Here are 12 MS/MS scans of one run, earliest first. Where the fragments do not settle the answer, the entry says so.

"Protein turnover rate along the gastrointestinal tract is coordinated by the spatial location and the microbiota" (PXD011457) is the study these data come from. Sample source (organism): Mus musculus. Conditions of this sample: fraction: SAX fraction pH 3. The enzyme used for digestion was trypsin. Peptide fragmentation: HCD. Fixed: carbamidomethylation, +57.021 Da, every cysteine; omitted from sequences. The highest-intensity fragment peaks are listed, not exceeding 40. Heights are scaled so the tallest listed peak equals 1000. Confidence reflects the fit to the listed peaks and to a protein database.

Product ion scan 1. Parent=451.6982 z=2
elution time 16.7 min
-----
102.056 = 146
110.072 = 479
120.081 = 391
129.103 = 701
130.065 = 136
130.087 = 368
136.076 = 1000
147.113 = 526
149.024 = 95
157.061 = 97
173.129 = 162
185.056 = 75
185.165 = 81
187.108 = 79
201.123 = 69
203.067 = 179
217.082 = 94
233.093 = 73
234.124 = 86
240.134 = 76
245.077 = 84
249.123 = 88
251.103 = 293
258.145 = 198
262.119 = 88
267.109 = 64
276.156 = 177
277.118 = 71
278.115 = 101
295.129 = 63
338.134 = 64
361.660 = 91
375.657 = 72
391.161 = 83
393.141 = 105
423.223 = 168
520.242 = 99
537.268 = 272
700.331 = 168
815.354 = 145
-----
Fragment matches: nothing assigned
Peptide call: unassigned
Precursor neutral mass: 901.382 Da

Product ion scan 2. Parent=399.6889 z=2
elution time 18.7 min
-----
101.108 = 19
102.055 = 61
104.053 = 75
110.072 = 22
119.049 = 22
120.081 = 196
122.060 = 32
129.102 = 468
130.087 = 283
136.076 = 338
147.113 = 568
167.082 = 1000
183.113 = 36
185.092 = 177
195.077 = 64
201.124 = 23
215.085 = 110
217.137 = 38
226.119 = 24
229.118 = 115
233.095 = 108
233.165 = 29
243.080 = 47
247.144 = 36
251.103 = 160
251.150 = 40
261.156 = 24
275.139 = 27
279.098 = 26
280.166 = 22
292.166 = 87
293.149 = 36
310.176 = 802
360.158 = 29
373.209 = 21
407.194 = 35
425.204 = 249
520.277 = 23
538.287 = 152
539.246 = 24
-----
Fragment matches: nothing assigned
Peptide call: none found
Precursor neutral mass: 797.363 Da

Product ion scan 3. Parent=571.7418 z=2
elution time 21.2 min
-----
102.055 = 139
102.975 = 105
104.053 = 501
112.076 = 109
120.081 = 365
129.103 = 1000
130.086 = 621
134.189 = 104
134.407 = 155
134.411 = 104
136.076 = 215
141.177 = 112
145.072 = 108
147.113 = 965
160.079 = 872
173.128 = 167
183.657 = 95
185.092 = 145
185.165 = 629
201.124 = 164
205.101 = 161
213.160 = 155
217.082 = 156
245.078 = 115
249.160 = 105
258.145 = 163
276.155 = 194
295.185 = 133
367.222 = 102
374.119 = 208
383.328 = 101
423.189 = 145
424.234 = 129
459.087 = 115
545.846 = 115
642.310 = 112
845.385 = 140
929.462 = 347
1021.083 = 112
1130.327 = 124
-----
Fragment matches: nothing assigned
Peptide call: unidentified
Precursor neutral mass: 1141.469 Da

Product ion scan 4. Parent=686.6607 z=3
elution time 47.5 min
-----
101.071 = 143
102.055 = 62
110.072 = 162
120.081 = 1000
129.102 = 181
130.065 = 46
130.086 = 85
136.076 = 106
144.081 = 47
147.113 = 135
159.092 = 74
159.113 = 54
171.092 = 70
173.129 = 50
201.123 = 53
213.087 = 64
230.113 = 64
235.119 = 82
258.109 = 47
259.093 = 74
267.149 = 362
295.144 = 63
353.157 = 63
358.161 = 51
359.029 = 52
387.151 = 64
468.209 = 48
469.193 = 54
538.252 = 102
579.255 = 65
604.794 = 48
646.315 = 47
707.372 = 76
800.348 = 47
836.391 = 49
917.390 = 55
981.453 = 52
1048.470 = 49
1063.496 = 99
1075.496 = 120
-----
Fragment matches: nothing assigned
Peptide call: no peptide assigned
Precursor neutral mass: 2056.960 Da

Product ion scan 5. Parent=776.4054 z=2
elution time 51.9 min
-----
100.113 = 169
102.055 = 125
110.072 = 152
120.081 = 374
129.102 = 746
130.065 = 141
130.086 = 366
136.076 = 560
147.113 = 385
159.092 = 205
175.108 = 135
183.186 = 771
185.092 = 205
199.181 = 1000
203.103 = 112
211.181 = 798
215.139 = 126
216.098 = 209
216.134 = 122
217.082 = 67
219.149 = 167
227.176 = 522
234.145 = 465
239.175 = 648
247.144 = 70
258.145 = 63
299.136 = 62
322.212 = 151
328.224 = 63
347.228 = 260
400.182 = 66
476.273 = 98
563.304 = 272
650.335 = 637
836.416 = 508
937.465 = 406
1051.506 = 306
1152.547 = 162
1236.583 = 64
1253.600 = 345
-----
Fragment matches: nothing assigned
Peptide call: not identified
Precursor neutral mass: 1550.796 Da

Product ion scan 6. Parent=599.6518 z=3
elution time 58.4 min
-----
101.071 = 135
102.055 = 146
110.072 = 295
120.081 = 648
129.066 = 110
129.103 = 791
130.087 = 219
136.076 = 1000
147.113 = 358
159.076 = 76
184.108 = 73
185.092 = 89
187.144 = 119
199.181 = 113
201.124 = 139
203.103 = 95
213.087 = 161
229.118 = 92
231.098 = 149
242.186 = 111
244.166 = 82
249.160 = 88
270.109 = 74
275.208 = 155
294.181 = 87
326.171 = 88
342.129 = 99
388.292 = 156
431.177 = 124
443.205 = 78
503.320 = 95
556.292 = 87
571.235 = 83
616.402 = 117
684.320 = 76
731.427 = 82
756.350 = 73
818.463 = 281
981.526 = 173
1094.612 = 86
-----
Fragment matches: nothing assigned
Peptide call: unidentified
Precursor neutral mass: 1795.934 Da

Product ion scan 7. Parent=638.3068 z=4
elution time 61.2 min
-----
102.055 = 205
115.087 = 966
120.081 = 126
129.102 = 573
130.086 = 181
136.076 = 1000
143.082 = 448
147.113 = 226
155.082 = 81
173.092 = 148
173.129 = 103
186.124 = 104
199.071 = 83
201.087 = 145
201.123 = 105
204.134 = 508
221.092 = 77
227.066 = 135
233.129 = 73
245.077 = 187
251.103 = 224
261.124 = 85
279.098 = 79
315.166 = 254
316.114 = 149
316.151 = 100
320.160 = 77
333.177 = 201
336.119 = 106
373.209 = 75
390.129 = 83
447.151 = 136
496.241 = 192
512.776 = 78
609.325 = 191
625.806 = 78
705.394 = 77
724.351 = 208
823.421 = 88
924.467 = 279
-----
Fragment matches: nothing assigned
Peptide call: no reliable match
Precursor neutral mass: 2549.198 Da

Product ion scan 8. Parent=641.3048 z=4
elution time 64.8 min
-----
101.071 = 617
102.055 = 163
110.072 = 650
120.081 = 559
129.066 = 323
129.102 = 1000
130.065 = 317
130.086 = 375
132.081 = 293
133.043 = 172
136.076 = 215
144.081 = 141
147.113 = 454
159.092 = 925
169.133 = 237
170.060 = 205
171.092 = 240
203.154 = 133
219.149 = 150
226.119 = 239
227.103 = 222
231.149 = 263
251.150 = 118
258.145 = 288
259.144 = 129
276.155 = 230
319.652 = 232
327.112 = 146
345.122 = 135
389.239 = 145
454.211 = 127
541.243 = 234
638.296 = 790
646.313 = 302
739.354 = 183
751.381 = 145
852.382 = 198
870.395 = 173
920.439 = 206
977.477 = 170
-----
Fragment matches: nothing assigned
Peptide call: no peptide assigned
Precursor neutral mass: 2561.190 Da

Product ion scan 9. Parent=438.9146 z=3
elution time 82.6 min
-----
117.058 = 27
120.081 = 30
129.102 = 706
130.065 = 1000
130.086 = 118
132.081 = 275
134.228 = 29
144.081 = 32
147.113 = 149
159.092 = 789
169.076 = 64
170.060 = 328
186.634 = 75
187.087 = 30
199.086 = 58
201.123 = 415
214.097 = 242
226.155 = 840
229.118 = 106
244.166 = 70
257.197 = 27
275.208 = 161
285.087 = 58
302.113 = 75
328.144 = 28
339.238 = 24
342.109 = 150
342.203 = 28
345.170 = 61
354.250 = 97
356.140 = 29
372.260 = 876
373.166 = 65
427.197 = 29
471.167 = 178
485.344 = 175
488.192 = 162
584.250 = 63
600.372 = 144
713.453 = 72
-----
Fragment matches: 372.26 (y3); 159.09 (W immonium); 129.10 (y1-18); 485.34 (y4); 488.19 (b3); 275.21 (y2); 147.11 (y1); 600.37 (y5); 130.09 (y1-17); 354.25 (y3-18); 186.63 (y3(2+)); 713.45 (y6); 373.17 (b2); 345.17 (a2); 342.20 (internal DII); 257.20 (y2-18); 339.24 (internal IPK)
Peptide call: WWDIIDIPKK picked at isotope +1
Conf.: 90%
Runners-up: none found
Mods: none
Molecular formula: C65H96N14O15
Precursor neutral mass: 1313.722 Da (M+1 peak)
Order not shown by the fragments: none

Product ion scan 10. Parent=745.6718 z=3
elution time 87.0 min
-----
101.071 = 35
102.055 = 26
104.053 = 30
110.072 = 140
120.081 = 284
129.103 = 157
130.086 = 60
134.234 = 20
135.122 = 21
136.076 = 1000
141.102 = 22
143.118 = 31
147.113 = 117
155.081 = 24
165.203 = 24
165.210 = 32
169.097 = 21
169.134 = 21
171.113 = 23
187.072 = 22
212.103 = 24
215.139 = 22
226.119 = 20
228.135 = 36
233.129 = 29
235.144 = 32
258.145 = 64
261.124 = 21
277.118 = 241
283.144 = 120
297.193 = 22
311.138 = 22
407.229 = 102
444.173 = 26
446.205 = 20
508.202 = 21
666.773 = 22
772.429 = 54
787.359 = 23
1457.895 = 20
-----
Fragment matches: nothing assigned
Peptide call: unknown
Precursor neutral mass: 2233.994 Da

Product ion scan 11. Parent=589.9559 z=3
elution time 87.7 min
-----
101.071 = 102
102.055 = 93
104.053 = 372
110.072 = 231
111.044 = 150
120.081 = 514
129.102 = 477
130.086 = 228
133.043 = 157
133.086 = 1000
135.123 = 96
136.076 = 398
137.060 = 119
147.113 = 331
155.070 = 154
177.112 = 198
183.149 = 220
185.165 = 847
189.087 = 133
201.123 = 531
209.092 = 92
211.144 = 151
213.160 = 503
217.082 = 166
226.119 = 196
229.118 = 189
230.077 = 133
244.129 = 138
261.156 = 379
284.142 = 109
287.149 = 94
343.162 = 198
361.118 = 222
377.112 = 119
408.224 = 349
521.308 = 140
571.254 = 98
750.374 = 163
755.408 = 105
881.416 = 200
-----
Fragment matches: nothing assigned
Peptide call: no confident match
Precursor neutral mass: 1766.846 Da

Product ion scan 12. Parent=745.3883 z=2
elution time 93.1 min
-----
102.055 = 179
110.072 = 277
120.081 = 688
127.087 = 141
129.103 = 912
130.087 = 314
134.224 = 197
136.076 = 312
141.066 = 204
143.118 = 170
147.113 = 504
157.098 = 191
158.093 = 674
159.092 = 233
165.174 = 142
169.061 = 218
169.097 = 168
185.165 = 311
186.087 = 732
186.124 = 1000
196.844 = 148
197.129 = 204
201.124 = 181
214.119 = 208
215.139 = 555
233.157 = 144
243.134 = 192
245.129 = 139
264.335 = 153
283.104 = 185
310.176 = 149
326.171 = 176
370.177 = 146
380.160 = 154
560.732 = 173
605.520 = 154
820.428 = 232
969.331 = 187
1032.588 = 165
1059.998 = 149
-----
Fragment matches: 129.10 (y1-18); 186.09 (b2); 120.08 (F immonium); 158.09 (a2); 147.11 (y1); 130.09 (y1-17); 136.08 (Y immonium); 820.43 (y6); 169.06 (b2-17); 283.10 (b3-17); 1032.59 (y8); 310.18 (y2)
Peptide call: NANASLVYSFLYK
Conf.: 80%
Runners-up: none found
Precursor neutral mass: 1488.762 Da